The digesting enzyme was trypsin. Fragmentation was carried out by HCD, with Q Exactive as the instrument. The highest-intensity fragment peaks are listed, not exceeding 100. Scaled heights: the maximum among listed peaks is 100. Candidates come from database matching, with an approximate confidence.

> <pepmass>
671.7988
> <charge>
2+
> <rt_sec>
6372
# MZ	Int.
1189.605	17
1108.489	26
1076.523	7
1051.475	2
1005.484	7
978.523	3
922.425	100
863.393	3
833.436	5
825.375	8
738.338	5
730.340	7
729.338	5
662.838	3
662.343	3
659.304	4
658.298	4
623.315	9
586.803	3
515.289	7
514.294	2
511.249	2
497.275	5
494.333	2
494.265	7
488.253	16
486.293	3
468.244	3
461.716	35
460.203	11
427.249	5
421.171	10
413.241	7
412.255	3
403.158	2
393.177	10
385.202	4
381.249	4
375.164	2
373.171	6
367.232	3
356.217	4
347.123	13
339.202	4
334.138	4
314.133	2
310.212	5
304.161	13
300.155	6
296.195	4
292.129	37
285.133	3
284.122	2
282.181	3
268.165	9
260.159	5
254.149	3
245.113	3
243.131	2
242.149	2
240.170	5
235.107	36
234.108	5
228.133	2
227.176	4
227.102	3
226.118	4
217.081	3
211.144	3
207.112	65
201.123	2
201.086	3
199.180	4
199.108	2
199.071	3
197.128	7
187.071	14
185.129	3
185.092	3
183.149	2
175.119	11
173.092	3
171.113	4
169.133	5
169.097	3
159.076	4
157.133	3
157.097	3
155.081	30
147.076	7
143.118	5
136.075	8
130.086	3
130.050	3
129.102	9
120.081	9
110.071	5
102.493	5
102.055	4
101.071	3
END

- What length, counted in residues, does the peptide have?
  Number of residues: 12.

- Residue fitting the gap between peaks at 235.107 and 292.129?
  The distance between the peaks is 57.022, which fits the residue mass of glycine (G), 57.021.

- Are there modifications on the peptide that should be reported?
  No reportable modification.

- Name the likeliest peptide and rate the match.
  SFGEPSDEGYVR [confident]

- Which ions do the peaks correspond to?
  Imm-E at 102.055, Imm-F at 120.081, Imm-Y at 136.075, int PS-CO at 157.097, int GE-CO at 159.076, y1 at 175.119, int PS at 185.092, int GE at 187.071, int EP-CO at 199.108, a2 at 207.112, int EP at 227.102, b2 at 235.107, int GEP at 284.122, b3 at 292.129, int EPS at 314.133, int FGE at 334.138, a4 at 393.177, b4-H2O at 403.158, b4 at 421.171, y8++ at 461.716, y4 at 494.265, y5 at 623.315, y6 at 738.338, y7 at 825.375, y8 at 922.425, y9 at 1051.475, y10 at 1108.489

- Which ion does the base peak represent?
  The annotation at m/z 922.425 is y8, which stands for the last 8 residues (PSDEGYVR), charge 1+.

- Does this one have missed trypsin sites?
  No missed cleavages.

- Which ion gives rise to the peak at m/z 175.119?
  You are looking at y1 at m/z 175.119, which corresponds to the last residue (R), charge 1+.

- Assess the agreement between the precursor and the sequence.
  From the calculated m/z, 671.7991, an error of -0.5 ppm follows.